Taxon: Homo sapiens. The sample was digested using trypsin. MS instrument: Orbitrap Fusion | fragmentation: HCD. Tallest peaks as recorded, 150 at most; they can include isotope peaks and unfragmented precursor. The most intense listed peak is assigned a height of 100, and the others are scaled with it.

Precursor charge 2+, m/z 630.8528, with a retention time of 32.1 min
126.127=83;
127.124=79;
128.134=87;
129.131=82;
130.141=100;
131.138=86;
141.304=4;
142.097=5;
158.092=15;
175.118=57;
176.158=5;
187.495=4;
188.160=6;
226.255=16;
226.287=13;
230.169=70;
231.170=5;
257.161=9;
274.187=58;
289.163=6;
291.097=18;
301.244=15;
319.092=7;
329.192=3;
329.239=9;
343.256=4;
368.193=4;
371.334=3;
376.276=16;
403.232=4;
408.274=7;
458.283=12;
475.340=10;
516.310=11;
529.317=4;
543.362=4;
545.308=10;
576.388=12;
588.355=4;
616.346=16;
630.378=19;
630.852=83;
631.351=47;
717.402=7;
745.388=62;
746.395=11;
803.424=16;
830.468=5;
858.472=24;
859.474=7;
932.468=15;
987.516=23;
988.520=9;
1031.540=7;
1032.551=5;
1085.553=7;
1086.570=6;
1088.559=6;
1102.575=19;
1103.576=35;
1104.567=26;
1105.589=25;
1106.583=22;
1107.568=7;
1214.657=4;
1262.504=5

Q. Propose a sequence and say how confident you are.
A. [TMT6plex]-VESAEIEVR
Confidence: 99%
Could also be: nothing close

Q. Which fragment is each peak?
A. 126.127 [tag reporter], 127.124 [tag reporter], 128.134 [tag reporter], 129.131 [tag reporter], 130.141 [tag reporter], 131.138 [tag reporter], 158.092 [y1-NH3], 175.118 [y1], 230.169 [tag ion], 231.170 [tag ion M+1], 257.161 [y2-NH3], 274.187 [y2], 301.244 [a1], 329.239 [b1], 403.232 [y3], 458.283 [b2], 516.310 [y4], 545.308 [b3], 588.355 [a4], 616.346 [b4], 630.852 [p++], 631.351 [p++ M+1], 745.388 [b5], 746.395 [b5 M+1], 803.424 [y7], 858.472 [b6], 859.474 [b6 M+1], 932.468 [y8], 987.516 [b7], 988.520 [b7 M+1], 1086.570 [b8]

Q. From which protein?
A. Isoform 3 of GA-binding protein subunit beta-1 (GABPB1, Q06547-3), residues 339 to 347.